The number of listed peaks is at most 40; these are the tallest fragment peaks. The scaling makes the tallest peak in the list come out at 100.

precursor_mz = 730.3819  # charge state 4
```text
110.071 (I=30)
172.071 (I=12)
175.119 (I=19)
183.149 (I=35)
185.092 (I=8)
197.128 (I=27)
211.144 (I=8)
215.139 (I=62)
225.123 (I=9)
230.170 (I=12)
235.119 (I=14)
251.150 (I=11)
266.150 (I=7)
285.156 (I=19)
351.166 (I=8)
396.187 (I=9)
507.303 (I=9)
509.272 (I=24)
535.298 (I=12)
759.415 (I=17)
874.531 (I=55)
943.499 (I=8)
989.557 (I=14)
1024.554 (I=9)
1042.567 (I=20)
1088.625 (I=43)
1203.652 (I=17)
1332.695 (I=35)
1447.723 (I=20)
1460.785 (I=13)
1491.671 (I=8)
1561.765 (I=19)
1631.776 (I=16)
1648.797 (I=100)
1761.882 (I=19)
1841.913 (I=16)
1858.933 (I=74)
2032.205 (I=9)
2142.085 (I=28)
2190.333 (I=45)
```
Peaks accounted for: 1648.80: y12; 1858.93: y14; 215.14: a2; 874.53: y5; 1088.63: y7; 183.15: int. PI-CO; 1332.70: y9; 110.07: H immonium; 2142.09: y17; 197.13: int. VP; 509.27: b5-H2O; 1447.72: y10; 1042.57: b10-H2O; 175.12: y1; 1761.88: y13; 1561.77: y11; 285.16: int. IGN; 759.42: b7-H2O; 1203.65: y8; 1841.91: y14-NH3; 1631.78: y12-NH3; 989.56: y6; 235.12: int. HP; 172.07: int. GN; 230.17: tag ion; 251.15: int. LH; 225.12: b2-H2O; 396.19: b4-H2O; 943.50: b9-H2O; 211.14: int. PI; 185.09: int. PS
First choice: EIGNLLHPSVPISNDEDVDNK[TMT6plex]VER
Probability correct: 99%
Chemical formula: C122[13C]4H205N34[15N]O44; Monoisotopic mass: 2917.4984 Da; Mass error: +0.0 ppm; Backbone bonds with an ion: 12 of 23; From protein: Serine--tRNA ligase, cytoplasmic (SARS1, P49591); Residues: 134-157; Precursor neutral mass: 2917.498 Da; Order taken from the database: E1-H7, P8-V10, N20-E23

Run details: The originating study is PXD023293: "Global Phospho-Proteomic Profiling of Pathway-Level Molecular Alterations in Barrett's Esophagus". This sample is of Homo sapiens origin. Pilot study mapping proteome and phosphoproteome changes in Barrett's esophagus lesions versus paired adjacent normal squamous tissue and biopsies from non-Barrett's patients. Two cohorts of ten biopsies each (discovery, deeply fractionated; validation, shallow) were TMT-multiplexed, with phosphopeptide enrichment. Experimental condition: material: esophageal biopsy; multiplexed: Barrett's esophagus, paired adjacent normal and non-Barrett's control biopsies. The peptides result from digestion with trypsin. The instrument was Q Exactive HF-X. The software merged each recognised isotope cluster into one peak at charge 1.